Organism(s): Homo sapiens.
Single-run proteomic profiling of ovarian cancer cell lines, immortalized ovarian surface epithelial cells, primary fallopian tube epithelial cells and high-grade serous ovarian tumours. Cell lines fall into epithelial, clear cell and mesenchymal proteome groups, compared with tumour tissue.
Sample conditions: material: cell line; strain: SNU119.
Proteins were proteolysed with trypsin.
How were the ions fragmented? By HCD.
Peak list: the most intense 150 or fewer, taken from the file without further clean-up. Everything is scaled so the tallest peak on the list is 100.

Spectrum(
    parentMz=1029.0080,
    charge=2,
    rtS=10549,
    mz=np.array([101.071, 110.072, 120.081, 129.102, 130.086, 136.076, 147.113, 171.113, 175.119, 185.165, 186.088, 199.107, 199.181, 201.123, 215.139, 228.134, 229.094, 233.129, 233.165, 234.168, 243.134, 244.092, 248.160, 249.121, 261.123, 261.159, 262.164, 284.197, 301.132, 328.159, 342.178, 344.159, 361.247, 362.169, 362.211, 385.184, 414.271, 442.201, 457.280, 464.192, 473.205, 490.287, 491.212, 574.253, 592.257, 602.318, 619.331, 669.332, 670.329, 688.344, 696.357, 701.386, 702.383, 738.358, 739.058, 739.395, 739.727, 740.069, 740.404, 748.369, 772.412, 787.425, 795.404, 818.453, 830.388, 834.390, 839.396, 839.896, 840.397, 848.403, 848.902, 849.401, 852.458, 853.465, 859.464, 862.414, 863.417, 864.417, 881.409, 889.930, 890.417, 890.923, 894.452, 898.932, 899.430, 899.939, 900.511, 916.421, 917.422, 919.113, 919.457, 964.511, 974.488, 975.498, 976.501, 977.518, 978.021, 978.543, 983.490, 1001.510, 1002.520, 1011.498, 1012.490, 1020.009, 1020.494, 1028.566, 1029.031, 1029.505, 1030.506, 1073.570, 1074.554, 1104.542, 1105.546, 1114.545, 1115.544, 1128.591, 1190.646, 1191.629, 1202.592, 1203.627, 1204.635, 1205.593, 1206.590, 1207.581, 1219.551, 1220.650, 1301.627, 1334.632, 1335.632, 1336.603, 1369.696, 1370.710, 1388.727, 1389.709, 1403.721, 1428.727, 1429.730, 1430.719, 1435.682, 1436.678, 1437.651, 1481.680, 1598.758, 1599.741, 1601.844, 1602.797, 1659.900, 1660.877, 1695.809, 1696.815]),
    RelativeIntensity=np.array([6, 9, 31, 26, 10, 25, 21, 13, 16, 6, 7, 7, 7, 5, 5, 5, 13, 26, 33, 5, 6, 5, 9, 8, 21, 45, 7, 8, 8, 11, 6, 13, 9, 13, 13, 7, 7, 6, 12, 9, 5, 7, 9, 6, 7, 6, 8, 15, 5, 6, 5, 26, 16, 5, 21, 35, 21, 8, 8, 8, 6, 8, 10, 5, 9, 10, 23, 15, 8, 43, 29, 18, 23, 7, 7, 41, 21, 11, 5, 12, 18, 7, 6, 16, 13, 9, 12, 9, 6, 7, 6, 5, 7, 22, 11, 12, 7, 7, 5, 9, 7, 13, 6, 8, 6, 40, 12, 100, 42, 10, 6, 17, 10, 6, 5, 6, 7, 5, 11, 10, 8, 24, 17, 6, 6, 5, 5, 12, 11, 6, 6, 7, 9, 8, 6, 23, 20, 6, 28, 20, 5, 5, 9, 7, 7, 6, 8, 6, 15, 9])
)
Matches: {"LFTPYTETEINEEELTK": 0.99}
Monoisotopic mass: 2055.9888 Da
Backbone bonds with an ion: 15 of 16
Source protein: Rab proteins geranylgeranyltransferase component A 2 (CHML, P26374)
Species: Homo sapiens
Neutral mass: 2056.001 Da
Residues the ladder does not order: L1-F2
Marked peaks:
- imm F, 120.081
- y(1)-H2O, 129.102
- y(1)-NH3, 130.086
- imm Y, 136.076
- y(1), 147.113
- internal TP-CO, 171.113
- internal TP, 199.107
- internal LT, 215.139
- internal IN, 228.134
- internal PY-CO, 233.129
- a(2), 233.165
- a(2) 13C, 234.168
- internal EI, 243.134
- internal NE, 244.092
- y(2), 248.160
- internal FT, 249.121
- internal PY, 261.123
- b(2), 261.159
- b(2) 13C, 262.164
- internal TPY-H2O, 344.159
- y(3), 361.247
- internal TPY, 362.169
- b(3), 362.211
- y(4), 490.287
- internal PYTE, 491.212
- y(5), 619.331
- y(6), 748.369
- y(14)-H2O^2, 839.396
- y(14)-H2O^2 13C, 839.896
- y(14)-H2O^2 13C2, 840.397
- y(14)^2, 848.403
- y(14)^2 13C, 848.902
- y(14)^2 13C2, 849.401
- y(7), 862.414
- y(7) 13C, 863.417
- y(7) 13C2, 864.417
- y(15)-H2O^2, 889.930
- y(15)-NH3^2, 890.417
- y(15)-NH3^2 13C, 890.923
- y(15)^2, 898.932
- y(15)^2 13C, 899.430
- y(15)^2 13C2, 899.939
- y(8), 975.498
- y(8) 13C, 976.501
- precursor-H2O^2, 1020.009
- precursor-NH3^2, 1020.494
- y(9), 1104.542
- y(9) 13C, 1105.546
- y(10), 1205.593
- y(10) 13C, 1206.590
- y(11), 1334.632
- y(11) 13C, 1335.632
- y(12), 1435.682
- y(12) 13C, 1436.678
- y(13), 1598.758
- y(14), 1695.809
- y(14) 13C, 1696.815